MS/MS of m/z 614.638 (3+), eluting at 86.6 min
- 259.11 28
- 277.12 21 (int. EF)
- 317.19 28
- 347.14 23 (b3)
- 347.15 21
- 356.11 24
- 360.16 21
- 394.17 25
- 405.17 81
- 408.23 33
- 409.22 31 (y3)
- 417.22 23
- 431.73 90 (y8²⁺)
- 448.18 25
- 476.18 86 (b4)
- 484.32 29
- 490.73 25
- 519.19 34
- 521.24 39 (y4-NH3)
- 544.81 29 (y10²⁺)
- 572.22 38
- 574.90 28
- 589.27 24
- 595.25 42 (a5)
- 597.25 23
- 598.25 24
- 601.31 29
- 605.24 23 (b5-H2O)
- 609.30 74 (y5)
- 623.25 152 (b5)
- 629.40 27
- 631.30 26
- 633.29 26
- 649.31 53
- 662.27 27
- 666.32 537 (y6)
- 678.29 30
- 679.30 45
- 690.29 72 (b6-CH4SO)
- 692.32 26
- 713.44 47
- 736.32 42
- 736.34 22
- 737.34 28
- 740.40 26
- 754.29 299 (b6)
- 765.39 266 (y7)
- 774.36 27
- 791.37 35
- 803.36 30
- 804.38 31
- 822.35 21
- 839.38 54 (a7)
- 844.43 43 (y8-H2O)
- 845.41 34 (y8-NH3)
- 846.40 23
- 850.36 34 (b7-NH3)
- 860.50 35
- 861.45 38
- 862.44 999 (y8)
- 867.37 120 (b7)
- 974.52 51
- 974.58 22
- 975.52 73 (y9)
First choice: AM[Oxidation]QEFMILPVGAESFR [0.99]
Formula: C82H128N20O24S2
Calculated monoisotopic mass: 1840.8852 Da
Intensity explained: 71%
Backbone bonds with an ion: 10 of 15
Source protein: Gamma-enolase (ENO2, P09104)
Taxon: Homo sapiens
Precursor neutral mass: 1840.892 Da
Order not shown by the fragments: A1-Q3, A12-E13, S14-R16

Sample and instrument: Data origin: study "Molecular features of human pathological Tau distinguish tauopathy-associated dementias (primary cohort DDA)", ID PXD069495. Source organism: Homo sapiens. Sample conditions: material: cerebral cortex; clinical group: Alzheimer disease; extract: sarkosyl-insoluble fraction. Protease for the digest: trypsin. Acquisition instrument: timsTOF Pro.